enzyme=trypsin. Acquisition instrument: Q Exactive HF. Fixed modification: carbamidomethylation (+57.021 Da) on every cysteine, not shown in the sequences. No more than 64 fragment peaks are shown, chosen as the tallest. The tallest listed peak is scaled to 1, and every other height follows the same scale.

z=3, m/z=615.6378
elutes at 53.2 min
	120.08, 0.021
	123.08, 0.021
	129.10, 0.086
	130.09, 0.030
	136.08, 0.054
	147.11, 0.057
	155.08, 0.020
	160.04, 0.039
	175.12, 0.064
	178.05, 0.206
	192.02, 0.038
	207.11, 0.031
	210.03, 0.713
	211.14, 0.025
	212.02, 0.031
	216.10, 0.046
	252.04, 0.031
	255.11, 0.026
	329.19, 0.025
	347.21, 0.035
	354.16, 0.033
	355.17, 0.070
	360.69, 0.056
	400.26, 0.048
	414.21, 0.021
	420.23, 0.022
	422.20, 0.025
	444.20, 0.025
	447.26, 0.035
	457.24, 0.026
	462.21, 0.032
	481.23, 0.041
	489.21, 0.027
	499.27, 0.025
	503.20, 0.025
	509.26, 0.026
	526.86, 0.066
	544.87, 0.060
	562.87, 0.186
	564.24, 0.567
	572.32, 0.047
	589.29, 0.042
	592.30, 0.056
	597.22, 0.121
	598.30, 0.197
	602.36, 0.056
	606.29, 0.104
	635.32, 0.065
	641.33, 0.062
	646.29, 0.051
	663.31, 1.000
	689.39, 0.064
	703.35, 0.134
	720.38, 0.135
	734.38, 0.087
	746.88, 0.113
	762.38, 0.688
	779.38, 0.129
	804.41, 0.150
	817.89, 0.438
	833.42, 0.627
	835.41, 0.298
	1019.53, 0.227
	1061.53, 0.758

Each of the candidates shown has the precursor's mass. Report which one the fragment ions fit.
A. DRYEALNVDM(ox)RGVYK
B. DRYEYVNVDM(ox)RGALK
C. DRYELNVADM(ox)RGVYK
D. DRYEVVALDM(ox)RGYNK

Candidate D. Series b and y, matched ions: 4 for A, 4 for B, 4 for C and 7 for D.

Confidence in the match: confident
Identified fragments: {"y1-H2O": 129.10, "y1-NH3": 130.09, "Y immonium": 136.08, "y1": 147.11, "b2-NH3": 255.11, "b4": 564.24, "a5": 635.32, "y11++": 641.33, "b5-NH3": 646.29, "b5": 663.31, "y6-CH4SO": 720.38, "a6": 734.38, "b6": 762.38, "b7": 833.42, "y7-CH4SO": 835.41, "b9": 1061.53}